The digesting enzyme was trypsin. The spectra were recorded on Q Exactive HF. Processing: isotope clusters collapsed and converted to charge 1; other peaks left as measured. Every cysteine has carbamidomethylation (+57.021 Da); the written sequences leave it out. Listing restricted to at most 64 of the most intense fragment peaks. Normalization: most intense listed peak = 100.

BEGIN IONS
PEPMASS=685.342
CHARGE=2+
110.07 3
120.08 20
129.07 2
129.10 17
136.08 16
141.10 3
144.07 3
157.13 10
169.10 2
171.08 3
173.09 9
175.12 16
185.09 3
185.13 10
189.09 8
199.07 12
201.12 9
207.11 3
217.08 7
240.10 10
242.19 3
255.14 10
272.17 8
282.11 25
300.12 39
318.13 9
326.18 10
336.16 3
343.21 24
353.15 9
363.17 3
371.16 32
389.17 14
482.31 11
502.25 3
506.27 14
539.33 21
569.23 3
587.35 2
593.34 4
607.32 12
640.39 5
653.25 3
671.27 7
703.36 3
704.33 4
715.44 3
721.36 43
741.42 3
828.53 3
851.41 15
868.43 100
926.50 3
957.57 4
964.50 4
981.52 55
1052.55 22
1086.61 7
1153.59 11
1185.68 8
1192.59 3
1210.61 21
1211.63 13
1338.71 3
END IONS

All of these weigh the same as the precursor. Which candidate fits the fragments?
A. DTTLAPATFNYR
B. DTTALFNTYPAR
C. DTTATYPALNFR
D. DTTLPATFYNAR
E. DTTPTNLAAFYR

B
b and y ions with a match: 7 for A, 13 for B, 7 for C, 5 for D and 5 for E.

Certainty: 0.98
Peaks accounted for: F immonium = 120.08, Y immonium = 136.08, internal-PA-28 = 141.10, internal-AL-28 = 157.13, internal-PA = 169.10, internal-TA = 173.09, y1 = 175.12, internal-AL = 185.13, a2 = 189.09, b2-18 = 199.07, b2 = 217.08, b3-18 = 300.12, b3 = 318.13, y3-17 = 326.18, y3 = 343.21, internal-FNT = 363.17, b4-18 = 371.16, b4 = 389.17, b5 = 502.25, y4 = 506.27, y5 = 607.32, y6-18 = 703.36, y6-17 = 704.33, y6 = 721.36, y7-17 = 851.41, y7 = 868.43, y8-17 = 964.50, y8 = 981.52, y9 = 1052.55, y10 = 1153.59